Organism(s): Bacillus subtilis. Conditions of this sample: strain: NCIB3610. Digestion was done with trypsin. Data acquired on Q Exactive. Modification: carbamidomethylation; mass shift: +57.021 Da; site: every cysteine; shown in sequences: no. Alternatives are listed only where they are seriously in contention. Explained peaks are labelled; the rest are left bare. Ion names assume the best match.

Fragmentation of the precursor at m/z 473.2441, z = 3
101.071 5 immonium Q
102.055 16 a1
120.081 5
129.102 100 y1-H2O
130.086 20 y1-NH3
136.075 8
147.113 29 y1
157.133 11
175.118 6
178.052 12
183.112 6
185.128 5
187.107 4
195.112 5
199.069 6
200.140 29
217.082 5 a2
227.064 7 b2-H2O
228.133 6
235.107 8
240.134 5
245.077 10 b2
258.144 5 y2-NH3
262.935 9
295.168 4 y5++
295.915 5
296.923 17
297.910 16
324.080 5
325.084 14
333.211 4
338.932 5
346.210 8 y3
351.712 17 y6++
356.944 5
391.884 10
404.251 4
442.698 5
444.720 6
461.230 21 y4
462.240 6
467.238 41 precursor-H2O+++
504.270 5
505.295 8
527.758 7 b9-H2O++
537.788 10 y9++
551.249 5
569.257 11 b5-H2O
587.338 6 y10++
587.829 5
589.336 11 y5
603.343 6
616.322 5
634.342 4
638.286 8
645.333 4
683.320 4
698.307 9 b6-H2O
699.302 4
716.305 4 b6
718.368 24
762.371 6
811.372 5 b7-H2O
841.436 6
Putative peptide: EDVKDELKDAQK
How sure: 0.99
Other candidates: -
PTMs: none | Molecular formula: C59H100N16O24 | Monoisotopic mass: 1416.7096 Da | Error: +0.6 ppm | Intensity explained: 52% | Bonds covered: 7 of 11 | Source protein: Uncharacterized protein YtxH (ytxH, P40780) | Residues: 133-144 | Protein's organism: Bacillus subtilis